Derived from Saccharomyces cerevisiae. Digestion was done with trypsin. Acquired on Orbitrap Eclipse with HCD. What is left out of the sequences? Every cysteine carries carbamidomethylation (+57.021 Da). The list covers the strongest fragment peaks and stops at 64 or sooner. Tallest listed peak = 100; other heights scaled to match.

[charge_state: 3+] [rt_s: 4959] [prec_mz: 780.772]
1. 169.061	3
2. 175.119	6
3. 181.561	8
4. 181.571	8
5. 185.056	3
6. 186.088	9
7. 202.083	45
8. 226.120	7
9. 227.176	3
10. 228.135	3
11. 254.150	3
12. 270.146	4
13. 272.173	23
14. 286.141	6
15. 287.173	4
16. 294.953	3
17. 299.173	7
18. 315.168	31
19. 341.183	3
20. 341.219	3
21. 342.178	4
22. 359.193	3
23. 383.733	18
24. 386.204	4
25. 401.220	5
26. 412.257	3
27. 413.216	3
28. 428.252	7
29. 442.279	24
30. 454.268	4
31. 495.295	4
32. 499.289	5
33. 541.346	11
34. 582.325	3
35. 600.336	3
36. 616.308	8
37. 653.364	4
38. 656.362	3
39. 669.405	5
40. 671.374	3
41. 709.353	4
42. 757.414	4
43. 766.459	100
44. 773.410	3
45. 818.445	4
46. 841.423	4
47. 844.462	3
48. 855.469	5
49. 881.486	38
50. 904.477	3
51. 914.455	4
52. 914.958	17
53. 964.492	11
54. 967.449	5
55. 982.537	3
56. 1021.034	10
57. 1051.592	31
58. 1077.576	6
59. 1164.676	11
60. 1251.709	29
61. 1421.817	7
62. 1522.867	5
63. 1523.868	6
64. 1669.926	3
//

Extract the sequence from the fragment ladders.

Precursor (3+) at m/z 780.772: neutral mass 2339.294 Da.

y ions: C-terminus first, starting mass water plus a proton (19.018):
y1 175.119: +156.101 = R
y2 272.173: +97.054 = P
y 442.279: +170.106 = a gap that fits A + V, or G + L/I (order open)
y 541.346: +99.067 = V
y 669.405: +128.059 = Q
y 766.459: +97.054 = P
y 881.486: +115.027 = D
y 1051.592: +170.106 = a gap that fits A + V, or G + L/I (order open)
y 1164.676: +113.084 = L/I
y 1251.709: +87.033 = S
y 1421.817: +170.108 = a gap that fits A + V, or G + L/I (order open)
y 1522.867: +101.050 = T
y 1669.926: +147.059 = F
Delta mass, final y ion to intact peptide (MH+): 670.38 = an open gap

Reading the b ions from the N-terminus, with a proton (1.007) as the start:
b2 202.083: +201.076 = a gap that fits N + S (order open)
b3 315.168: +113.085 = L/I
b4 428.252: +113.084 = L/I
b5 499.289: +71.037 = A
b6 600.336: +101.047 = T
b7 671.374: +71.038 = A
b8 818.445: +147.071 = F

Combined: (201.076 Da)LLATAFT(170.108 Da)SL(170.106 Da)DPQV(170.106 Da)PR. These steps give only the mass of each gap. L stands for leucine or isoleucine, which have the same mass.

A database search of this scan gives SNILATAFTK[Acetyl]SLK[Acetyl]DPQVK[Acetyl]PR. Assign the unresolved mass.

SN weighs 201.075, for the gap of 201.076.
K[Acetyl] weighs 170.106, for the gap of 170.108.
K[Acetyl] weighs 170.106, for the gap of 170.106.
K[Acetyl] weighs 170.106, for the gap of 170.106.
The whole peptide comes to 2339.285 Da, against 2339.294 measured.

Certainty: 0.90
Fragment ions: y1 +R = 175.119, y2 +P = 272.173, y3 +K[Acetyl] = 442.279, y4 +V = 541.346, y5 +Q = 669.405, y6 +P = 766.459, y6 2+ = 383.733, y7 +D = 881.486, y8 +K[Acetyl] = 1051.592, y9 +L = 1164.676, y10 +S = 1251.709, y11 +K[Acetyl] = 1421.817, y12 +T = 1522.867, y13 +F = 1669.926, b2 +SN = 202.083, b3 +I = 315.168, b4 +L = 428.252, b5 +A = 499.289, b6 +T = 600.336, b7 +A = 671.374, b8 +F = 818.445, b2-NH3 = 185.056, b6-H2O = 582.325, b7-H2O = 653.364, a3 = 287.173, internal PQ = 226.120, internal IL = 227.176, internal NI = 228.135, internal K[Acetyl]D = 286.141, internal TK[Acetyl]S-H2O = 341.183, internal NIL = 341.219, internal TK[Acetyl]S = 359.193, internal NILA = 412.257, internal PQVK[Acetyl] = 495.295, y12 isotope = 1523.868